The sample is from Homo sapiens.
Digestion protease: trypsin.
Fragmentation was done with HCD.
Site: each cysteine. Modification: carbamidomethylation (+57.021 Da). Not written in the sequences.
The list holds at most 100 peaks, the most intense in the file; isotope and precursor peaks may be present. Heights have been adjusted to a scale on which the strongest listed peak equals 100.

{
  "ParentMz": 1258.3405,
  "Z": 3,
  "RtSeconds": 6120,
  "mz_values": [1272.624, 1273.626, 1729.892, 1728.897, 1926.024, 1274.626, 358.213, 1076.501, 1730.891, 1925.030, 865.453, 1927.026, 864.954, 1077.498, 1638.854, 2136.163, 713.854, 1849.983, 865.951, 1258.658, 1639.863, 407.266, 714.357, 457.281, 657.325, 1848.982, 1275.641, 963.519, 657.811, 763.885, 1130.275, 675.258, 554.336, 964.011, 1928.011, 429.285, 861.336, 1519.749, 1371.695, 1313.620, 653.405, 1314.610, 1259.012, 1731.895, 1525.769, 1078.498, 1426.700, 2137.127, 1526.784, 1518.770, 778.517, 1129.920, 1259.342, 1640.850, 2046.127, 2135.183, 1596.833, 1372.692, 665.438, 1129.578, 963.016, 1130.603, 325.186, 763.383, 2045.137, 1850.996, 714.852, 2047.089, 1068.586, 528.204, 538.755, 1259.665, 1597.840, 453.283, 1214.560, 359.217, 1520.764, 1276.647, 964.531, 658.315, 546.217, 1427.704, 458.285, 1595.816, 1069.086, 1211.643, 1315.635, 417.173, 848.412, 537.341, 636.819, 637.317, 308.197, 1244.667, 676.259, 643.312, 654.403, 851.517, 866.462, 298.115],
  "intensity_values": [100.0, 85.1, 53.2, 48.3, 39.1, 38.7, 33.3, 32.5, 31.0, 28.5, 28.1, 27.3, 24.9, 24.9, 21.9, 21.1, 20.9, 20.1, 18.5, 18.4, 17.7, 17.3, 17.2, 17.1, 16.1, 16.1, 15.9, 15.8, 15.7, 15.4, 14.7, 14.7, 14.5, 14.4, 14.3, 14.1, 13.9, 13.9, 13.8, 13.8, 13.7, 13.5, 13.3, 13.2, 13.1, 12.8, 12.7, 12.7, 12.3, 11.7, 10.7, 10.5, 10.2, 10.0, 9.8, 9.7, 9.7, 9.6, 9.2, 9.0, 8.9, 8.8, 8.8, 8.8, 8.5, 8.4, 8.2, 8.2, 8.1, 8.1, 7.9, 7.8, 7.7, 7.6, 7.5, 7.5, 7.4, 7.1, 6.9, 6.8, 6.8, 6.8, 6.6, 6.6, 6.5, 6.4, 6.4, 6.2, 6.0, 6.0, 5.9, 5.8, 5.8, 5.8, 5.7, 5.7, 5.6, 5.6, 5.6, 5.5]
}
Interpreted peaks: y_6 = 848.412 | y_8 = 1076.501 | y_8(2+) = 538.755 | y_10 = 1272.624 | y_10(2+) = 636.819 | y_11 = 1371.695 | y_12 = 1518.770 | y_14 = 1728.897 | y_14(2+) = 864.954 | y_16 = 1925.030 | y_16(2+) = 963.016 | y_18 = 2135.183 | b_4 = 417.173 | b_5 = 546.217 | b_6 = 675.258 | b_7 = 861.336 | b_10 = 1214.560 | b_11 = 1313.620 | b_12 = 1426.700 | b_12(2+) = 713.854 | b_13 = 1525.769 | b_13(2+) = 763.383 | b_14 = 1638.854 | b_16 = 1848.982 | b_18 = 2045.137 | b_3-H2O = 298.115 | b_5-H2O = 528.204 | int PIP = 308.197 | int PQV = 325.186 | int PIF = 358.213 | int PIPV = 407.266 | int KPQV = 453.283 | int VPIF = 457.281 | int PQVIV = 537.341 | int PVPIF = 554.336 | int PVPIFV = 653.405 | int PIF M+1 = 359.217 | int VPIF M+1 = 458.285 | y_10(2+) M+1 = 637.317 | int PVPIFV M+1 = 654.403 | b_6 M+1 = 676.259 | b_12(2+) M+1 = 714.357 | b_12(2+) M+2 = 714.852 | b_13(2+) M+1 = 763.885 | y_14(2+) M+1 = 865.453 | y_14(2+) M+2 = 865.951 | y_16(2+) M+1 = 963.519 | y_8 M+1 = 1077.498 | y_8 M+2 = 1078.498 | y_10 M+1 = 1273.626 | y_10 M+2 = 1274.626 | y_11 M+1 = 1372.692 | b_12 M+1 = 1427.704 | b_13 M+1 = 1526.784 | b_14 M+1 = 1639.863 | y_14 M+1 = 1729.892 | y_14 M+2 = 1730.891 | y_14 M+3 = 1731.895 | b_16 M+1 = 1849.983 | b_16 M+2 = 1850.996 | y_16 M+1 = 1926.024 | y_16 M+2 = 1927.026 | b_18 M+1 = 2046.127
Peptide call: (carb)-GSQTEEWKPQVIVLPIPVPIFVPVPMHLYCQK [0.99]
Modified residues: carbamylation on the N-terminus | Precursor error: +3.0 ppm | Taxon: Homo sapiens | Order not fixed by the main ion series: G1-T4, K8-Q10, P15-I16, P17-V18, P19-I20, P23-V24, P25-M26, H27-K32